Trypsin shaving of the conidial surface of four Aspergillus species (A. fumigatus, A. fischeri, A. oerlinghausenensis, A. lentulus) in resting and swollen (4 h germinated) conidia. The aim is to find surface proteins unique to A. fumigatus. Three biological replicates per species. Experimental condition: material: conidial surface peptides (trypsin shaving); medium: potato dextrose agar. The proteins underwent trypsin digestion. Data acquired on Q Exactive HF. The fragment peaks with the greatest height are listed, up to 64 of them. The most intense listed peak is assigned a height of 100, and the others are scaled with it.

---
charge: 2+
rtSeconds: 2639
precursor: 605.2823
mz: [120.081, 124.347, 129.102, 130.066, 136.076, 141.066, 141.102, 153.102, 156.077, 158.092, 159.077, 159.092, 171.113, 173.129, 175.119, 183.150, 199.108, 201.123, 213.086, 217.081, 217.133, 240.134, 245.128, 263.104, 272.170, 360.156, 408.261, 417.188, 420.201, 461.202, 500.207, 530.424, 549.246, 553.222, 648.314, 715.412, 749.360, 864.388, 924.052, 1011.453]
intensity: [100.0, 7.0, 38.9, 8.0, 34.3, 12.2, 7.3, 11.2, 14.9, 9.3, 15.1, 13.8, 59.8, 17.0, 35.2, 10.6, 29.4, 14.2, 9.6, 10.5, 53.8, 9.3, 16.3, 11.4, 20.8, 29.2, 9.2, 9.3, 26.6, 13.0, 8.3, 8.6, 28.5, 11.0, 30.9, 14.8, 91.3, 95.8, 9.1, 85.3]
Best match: TPFDTVENMR [confident, 99%]
Modified residues: none; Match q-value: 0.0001; Cleavage: one end was not made by the enzyme; Order taken from the database: T1-P2, N8-M9
What each peak is: [(120.081, "imm(F)"), (864.388, "y7"), (749.360, "y6"), (1011.453, "y8"), (171.113, "a2"), (217.133, "int. PF-CO"), (175.119, "y1"), (648.314, "y5"), (199.108, "b2"), (360.156, "int. PFD"), (549.246, "y4"), (420.201, "y3"), (173.129, "int. TV-CO"), (245.128, "int. PF"), (201.123, "int. TV"), (461.202, "b4"), (263.104, "int. FD"), (217.081, "int. DT"), (158.092, "y1-NH3")]